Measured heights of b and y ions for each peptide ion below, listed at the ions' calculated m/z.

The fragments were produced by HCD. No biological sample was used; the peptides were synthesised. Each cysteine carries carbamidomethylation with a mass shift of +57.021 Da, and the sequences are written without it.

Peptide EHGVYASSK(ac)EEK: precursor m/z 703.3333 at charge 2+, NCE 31
- 147.113|8 (y1)
- 267.109|77 (b2)
- 276.155|12 (y2)
- 324.130|42 (b3)
- 423.199|21 (b4)
- 492.238|1 (y8++)
- 575.304|9 (y4)
- 586.262|8 (b5)
- 638.812|36 (y11++)
- 657.299|6 (b6)
- 662.336|14 (y5)
- 744.331|3 (b7)
- 749.368|30 (y6)
- 820.405|47 (y7)
- 983.468|95 (y8)
- 1001.469|3 (b9)
- 1082.536|18 (y9)
- 1130.511|3 (b10)
- 1139.558|100 (y10)
- 1259.554|2 (b11)

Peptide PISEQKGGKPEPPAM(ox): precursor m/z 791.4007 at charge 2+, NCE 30
- 211.144|11 (b2)
- 298.176|7 (b3)
- 334.143|12 (y3)
- 427.219|11 (b4)
- 431.196|100 (y4)
- 555.277|7 (b5)
- 683.372|20 (b6)
- 686.332|9 (y13++)
- 708.878|12 (b14++)
- 899.429|20 (y9)
- 925.510|23 (b9)
- 1027.524|14 (y10)
- 1151.605|46 (b11)
- 1248.658|7 (b12)

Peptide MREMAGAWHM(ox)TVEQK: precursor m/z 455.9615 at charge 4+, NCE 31
- 147.113|28 (y1)
- 209.099|15 (b3++)
- 252.145|1 (y4++)
- 274.620|5 (b4++)
- 275.171|19 (y2)
- 288.149|14 (b2)
- 310.138|2 (b5++)
- 338.649|1 (b6++)
- 404.214|13 (y3)
- 417.191|100 (b3)
- 444.716|28 (y7++)
- 503.282|8 (y4)
- 537.755|30 (y8++)
- 548.232|77 (b4)
- 563.933|6 (y14+++)
- 573.274|10 (y9++)
- 601.785|58 (y10++)
- 604.330|14 (y5)
- 609.254|2 (b10++)
- 619.269|16 (b5)
- 637.303|20 (y11++)
- 659.778|2 (b11++)
- 676.291|21 (b6)
- 747.328|2 (b7)
- 751.365|22 (y6)
- 888.424|13 (y7)
- 933.407|2 (b8)

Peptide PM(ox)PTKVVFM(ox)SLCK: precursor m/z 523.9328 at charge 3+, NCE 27
- 147.113|6 (y1)
- 245.095|45 (b2)
- 307.143|6 (y2)
- 335.683|7 (b6++)
- 385.217|8 (b7++)
- 401.185|4 (y6++)
- 420.228|1 (y3)
- 450.720|2 (y7++)
- 507.260|6 (y4)
- 564.301|5 (y9++)
- 571.291|4 (b5)
- 614.825|4 (y10++)
- 632.327|4 (b11++)
- 654.295|7 (y5)
- 663.351|100 (y11++)
- 670.359|4 (b6)
- 712.343|1 (b12++)
- 736.869|10 (y12++)
- 769.428|1 (b7)
- 801.363|22 (y6)
- 900.432|13 (y7)
- 999.500|6 (y8)

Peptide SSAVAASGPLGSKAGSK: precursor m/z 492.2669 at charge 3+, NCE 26
- 147.113|1 (y1)
- 175.071|9 (b2)
- 246.108|16 (b3)
- 345.177|7 (b4)
- 362.203|2 (y4)
- 416.214|3 (b5)
- 422.748|6 (y9++)
- 451.259|14 (y10++)
- 494.775|28 (y11++)
- 530.293|39 (y12++)
- 557.299|2 (b13++)
- 565.812|100 (y13++)
- 577.330|2 (y6)
- 615.346|33 (y14++)
- 634.352|9 (y7)
- 650.865|33 (y15++)
- 694.381|3 (y16++)
- 747.436|2 (y8)
- 844.489|7 (y9)
- 901.510|6 (y10)
- 988.542|5 (y11)
- 1059.579|2 (y12)

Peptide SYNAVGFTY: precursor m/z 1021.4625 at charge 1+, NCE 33
- 182.081|4 (y1)
- 251.103|24 (b2)
- 283.129|24 (y2)
- 365.146|84 (b3)
- 430.197|3 (y3)
- 436.183|100 (b4)
- 535.251|9 (b5)
- 586.287|4 (y5)
- 592.273|9 (b6)
- 657.324|1 (y6)
- 739.341|6 (b7)
- 840.389|1 (b8)

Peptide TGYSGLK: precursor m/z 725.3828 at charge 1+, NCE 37
- 147.113|32 (y1)
- 159.076|5 (b2)
- 260.197|27 (y2)
- 317.218|72 (y3)
- 322.140|20 (b3)
- 404.250|100 (y4)
- 409.172|9 (b4)
- 466.193|34 (b5)
- 567.314|33 (y5)
- 579.277|28 (b6)
- 624.335|21 (y6)

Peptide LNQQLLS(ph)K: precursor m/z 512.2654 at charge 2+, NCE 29
- 147.113|87 (y1)
- 228.134|100 (b2)
- 314.111|34 (y2)
- 356.193|34 (b3)
- 455.723|16 (y7++)
- 484.251|23 (b4)
- 910.439|37 (y7)

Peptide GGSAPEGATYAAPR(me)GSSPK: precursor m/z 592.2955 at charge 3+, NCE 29
- 202.082|7 (b3)
- 244.166|2 (y2)
- 273.119|4 (b4)
- 524.283|2 (y10++)
- 574.807|4 (y11++)
- 610.325|2 (y12++)
- 638.836|21 (y13++)
- 703.357|14 (y14++)
- 742.421|4 (y7)
- 751.884|100 (y15++)
- 787.402|3 (y16++)
- 813.458|3 (y8)
- 884.495|4 (y9)
- 1047.558|3 (y10)
- 1148.606|3 (y11)
- 1276.664|2 (y13)

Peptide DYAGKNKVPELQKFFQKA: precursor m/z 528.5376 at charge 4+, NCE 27
- 218.150|5 (y2)
- 279.098|18 (b2)
- 320.676|3 (y5++)
- 346.208|1 (y3)
- 350.135|4 (b3)
- 389.198|2 (b7++)
- 412.564|25 (y10+++)
- 438.732|28 (b8++)
- 445.587|2 (y11+++)
- 493.277|4 (y4)
- 505.295|5 (y8++)
- 540.291|2 (b14+++)
- 551.780|2 (b10++)
- 569.816|2 (y9++)
- 588.005|17 (y15+++)
- 611.684|72 (y16+++)
- 618.343|100 (y10++)
- 640.345|6 (y5)
- 649.294|1 (b6)
- 666.039|3 (y17+++)
- 667.877|5 (y11++)
- 672.351|2 (b12++)
- 674.698|1 (b17+++)
- 736.399|3 (b13++)
- 768.440|2 (y6)
- 777.389|11 (b7)
- 788.946|2 (y13++)
- 876.457|4 (b8)
- 896.499|1 (y7)
- 1009.583|2 (y8)

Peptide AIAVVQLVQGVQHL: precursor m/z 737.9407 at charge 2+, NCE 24
- 185.128|23 (b2)
- 256.166|76 (b3)
- 269.161|17 (y2)
- 355.234|100 (b4)
- 397.219|20 (y3)
- 454.302|49 (b5)
- 496.288|15 (y4)
- 553.309|91 (y5)
- 560.827|12 (y10++)
- 582.361|30 (b6)
- 610.362|12 (y11++)
- 645.880|14 (y12++)
- 681.368|44 (y6)
- 695.445|48 (b7)
- 780.436|70 (y7)
- 794.513|31 (b8)
- 893.520|43 (y8)
- 922.572|15 (b9)
- 979.594|8 (b10)
- 1021.579|62 (y9)
- 1078.662|6 (b11)
- 1120.647|67 (y10)
- 1206.720|2 (b12)
- 1219.716|12 (y11)
- 1290.753|13 (y12)

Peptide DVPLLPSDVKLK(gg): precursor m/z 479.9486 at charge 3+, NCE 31
- 215.103|26 (b2)
- 261.156|11 (y1)
- 301.205|6 (y4++)
- 312.155|4 (b3)
- 374.240|12 (y2)
- 425.239|2 (b4)
- 450.761|58 (y7++)
- 502.335|18 (y3)
- 507.303|24 (y8++)
- 538.324|1 (b5)
- 601.403|16 (y4)
- 612.372|16 (y10++)
- 716.430|9 (y5)
- 722.408|2 (b7)
- 803.462|15 (y6)
- 900.515|100 (y7)
- 1013.599|16 (y8)
- 1126.683|3 (y9)

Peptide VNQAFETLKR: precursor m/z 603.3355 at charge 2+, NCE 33
- 175.119|62 (y1)
- 214.119|40 (b2)
- 303.214|16 (y2)
- 342.177|33 (b3)
- 397.232|4 (y6++)
- 413.214|13 (b4)
- 416.298|11 (y3)
- 432.751|4 (y7++)
- 496.780|13 (y8++)
- 516.280|4 (b9++)
- 517.346|29 (y4)
- 553.801|36 (y9++)
- 560.283|7 (b5)
- 646.388|44 (y5)
- 793.457|100 (y6)
- 864.494|93 (y7)
- 992.552|40 (y8)
- 1106.595|9 (y9)

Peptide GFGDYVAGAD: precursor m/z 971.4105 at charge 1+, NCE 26
- 205.097|16 (b2)
- 333.140|34 (y4)
- 377.146|59 (b4)
- 432.209|42 (y5)
- 540.209|79 (b5)
- 595.272|12 (y6)
- 639.277|100 (b6)
- 710.314|72 (b7)
- 767.336|40 (b8)
- 838.373|40 (b9)